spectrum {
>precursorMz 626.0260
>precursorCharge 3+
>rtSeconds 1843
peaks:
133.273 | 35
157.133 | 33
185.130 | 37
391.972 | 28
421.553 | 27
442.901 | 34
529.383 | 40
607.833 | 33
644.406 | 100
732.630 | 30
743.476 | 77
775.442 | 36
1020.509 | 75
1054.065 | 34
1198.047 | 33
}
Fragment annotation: 644.41 -> y5; 743.48 -> y6; 1020.51 -> b10; 529.38 -> y4; 185.13 -> b2; 775.44 -> y13(2+); 607.83 -> y10(2+); 157.13 -> a2
Assignment: ALAAHVVENDLVDLKIR (90%)
Mods: none; Mass error: -0.9 ppm; Cleavages seen: 7 of 16; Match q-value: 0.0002; Measured neutral mass: 1875.056 Da; Residues the ladder does not order: A1-L2, H5-V7, E8-D10, L14-R17

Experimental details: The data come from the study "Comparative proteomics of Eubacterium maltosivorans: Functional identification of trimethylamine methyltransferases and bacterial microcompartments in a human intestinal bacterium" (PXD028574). The analysed material came from Eubacterium maltosivorans. Proteins were subjected to digestion with trypsin. MS instrument: Orbitrap Exploris 480 | fragmentation: HCD.